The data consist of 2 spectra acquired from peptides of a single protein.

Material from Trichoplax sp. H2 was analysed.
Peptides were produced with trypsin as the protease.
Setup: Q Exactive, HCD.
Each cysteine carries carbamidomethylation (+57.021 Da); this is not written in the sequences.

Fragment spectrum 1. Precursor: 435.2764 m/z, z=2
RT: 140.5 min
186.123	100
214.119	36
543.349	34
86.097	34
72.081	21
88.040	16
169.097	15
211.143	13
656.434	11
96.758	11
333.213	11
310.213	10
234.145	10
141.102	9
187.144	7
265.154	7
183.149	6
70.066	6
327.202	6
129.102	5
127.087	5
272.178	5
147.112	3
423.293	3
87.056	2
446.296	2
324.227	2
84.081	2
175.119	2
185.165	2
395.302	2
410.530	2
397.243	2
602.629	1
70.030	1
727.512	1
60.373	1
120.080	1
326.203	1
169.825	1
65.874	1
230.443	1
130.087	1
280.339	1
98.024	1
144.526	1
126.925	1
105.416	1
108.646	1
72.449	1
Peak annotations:
  70.066 imm(P)
  72.081 imm(V)
  84.081 imm(K-NH3)
  86.097 imm(L/I)
  87.056 a1
  129.102 y1-H2O
  130.087 y1-NH3
  147.112 y1
  183.149 int. IP-CO
  186.123 a2
  211.143 int. IP
  214.119 b2
  234.145 y2
  272.178 y5++
  310.213 int. VIP
  324.227 int. IPL
  327.202 b3
  333.213 y3
  397.243 int. PLVS
  423.293 int. VIPL
  446.296 y4
  543.349 y5
  656.434 y6
What it could be:
#1 NVIPLVSK [0.99]

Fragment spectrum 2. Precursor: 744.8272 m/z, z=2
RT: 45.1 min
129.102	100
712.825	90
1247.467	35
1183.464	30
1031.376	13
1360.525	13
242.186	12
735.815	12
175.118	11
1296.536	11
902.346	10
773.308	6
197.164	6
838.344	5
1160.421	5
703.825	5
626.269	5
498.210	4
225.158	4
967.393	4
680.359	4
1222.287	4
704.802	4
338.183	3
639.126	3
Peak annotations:
  175.118 y1
  225.158 b2-NH3
  242.186 b2
  338.183 y2
  498.210 y3
  626.269 y4
  712.825 precursor-CH4SO++
  735.815 precursor-H2O++
  773.308 y5
  838.344 y6-CH4SO
  902.346 y6
  967.393 y7-CH4SO
  1031.376 y7
  1160.421 y8
  1183.464 y9-CH4SO
  1247.467 y9
  1296.536 b10-H2O
  1360.525 y10
What it could be:
#1 KLSEEEM(ox)QCYR [0.99]

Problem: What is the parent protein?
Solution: AB hydrolase-1 domain-containing protein (TRIADDRAFT_64295, B3S950, Trichoplax adhaerens).

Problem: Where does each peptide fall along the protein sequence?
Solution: NVIPLVSK (60-67), KLSEEEMQCYR (191-201).

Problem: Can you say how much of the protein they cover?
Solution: 6% of the protein: 19 of 307 residues.